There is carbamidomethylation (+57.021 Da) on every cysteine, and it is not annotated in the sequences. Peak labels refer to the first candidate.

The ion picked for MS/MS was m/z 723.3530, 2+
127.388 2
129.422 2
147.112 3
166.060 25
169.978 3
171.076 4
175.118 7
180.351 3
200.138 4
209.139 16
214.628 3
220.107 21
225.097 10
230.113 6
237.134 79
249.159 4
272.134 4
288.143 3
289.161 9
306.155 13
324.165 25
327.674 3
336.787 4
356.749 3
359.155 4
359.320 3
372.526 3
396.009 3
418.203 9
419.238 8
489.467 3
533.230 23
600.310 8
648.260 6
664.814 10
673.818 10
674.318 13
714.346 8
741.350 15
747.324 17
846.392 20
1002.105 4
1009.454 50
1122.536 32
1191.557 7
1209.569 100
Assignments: 175.118: y1 +R, 289.161: y2 +N, 418.203: y3 +E, 533.230: y4 +D, 648.260: y5 +D, 747.324: y6 +V, 846.392: y7 +V, 1009.454: y8 +Y, 1122.536: y9 +I, 1209.569: y10 +S, 673.818: y11^2+ +H, 237.134: b2 +VH, 324.165: b3 +S, 600.310: b5 +IY, 272.134: y2-NH3, 1191.557: y10-H2O, 664.814: y11-H2O^2+, 306.155: b3-H2O, 419.238: b4-H2O, 209.139: a2, 714.346: precursor-H2O^2+, 225.097: int(HS), 674.318: y11^2+ isotope
Proposed peptide: VHSIYVVDDENR
Certainty: 99%
Close rivals: none
Modified residues: none
Chemical formula: C62H96N18O22
Theoretical neutral mass: 1444.6947 Da
Precursor error: -2.2 ppm
Intensity explained: 79%
Source protein: Magnesium transporter MgtE (Fjoh_0843, A5FLP3)
Taxon: Flavobacterium johnsoniae
Measured neutral mass: 1444.691 Da
Order not fixed by the main ion series: none

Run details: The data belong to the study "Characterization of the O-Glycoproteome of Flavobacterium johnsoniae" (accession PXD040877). Species sampled: Flavobacterium johnsoniae UW101. Sample details: strain: UW101; extract: SDS-PAGE gel bands, trypsin digest. The protein sample was treated with trypsin for digestion. Source instrument: Orbitrap Fusion Lumos.